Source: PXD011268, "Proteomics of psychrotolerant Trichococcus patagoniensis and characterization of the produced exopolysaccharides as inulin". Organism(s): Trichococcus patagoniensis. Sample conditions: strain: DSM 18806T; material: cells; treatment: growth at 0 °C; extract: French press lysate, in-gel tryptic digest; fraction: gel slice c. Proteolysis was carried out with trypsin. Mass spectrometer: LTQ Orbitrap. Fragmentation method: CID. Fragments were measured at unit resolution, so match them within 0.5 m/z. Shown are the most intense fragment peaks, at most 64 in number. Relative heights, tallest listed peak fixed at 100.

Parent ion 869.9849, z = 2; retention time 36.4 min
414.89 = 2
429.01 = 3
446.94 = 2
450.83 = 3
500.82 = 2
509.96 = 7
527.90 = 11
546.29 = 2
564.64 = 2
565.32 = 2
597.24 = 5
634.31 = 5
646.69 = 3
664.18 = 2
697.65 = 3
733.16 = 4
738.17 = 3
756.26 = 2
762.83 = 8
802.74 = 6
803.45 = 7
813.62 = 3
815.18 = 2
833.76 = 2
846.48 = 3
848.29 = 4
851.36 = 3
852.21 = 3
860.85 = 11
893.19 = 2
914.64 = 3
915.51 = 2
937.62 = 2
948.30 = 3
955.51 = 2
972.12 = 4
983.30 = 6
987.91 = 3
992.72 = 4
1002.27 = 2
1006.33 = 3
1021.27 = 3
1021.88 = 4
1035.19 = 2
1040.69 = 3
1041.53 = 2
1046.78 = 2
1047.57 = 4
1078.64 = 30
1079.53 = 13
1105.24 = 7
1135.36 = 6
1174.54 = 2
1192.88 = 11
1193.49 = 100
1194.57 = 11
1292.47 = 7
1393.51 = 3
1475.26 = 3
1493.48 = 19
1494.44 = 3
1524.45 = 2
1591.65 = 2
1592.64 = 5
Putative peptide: LTMTVPIHLVGSEDVK
Confidence: secure
Calculated mass: 1737.9335 Da; Mass error: +12.5 ppm; Share of listed intensity explained: 53%; Bonds covered: 8 of 15; Measured neutral mass: 1737.955 Da
Fragment matches: 733.16 y7; 983.30 y9; 1193.49 y11; 597.24 y11++; 1292.47 y12; 646.69 y12++; 1393.51 y13; 762.83 y14++; 446.94 b4; 756.26 b7; 1006.33 b9; 1493.48 b14; 1592.64 b15; 429.01 b4-H2O; 527.90 b5-H2O; 738.17 b7-H2O; 860.85 precursor-H2O++; 1194.57 y11 iso1; 1494.44 b14 iso1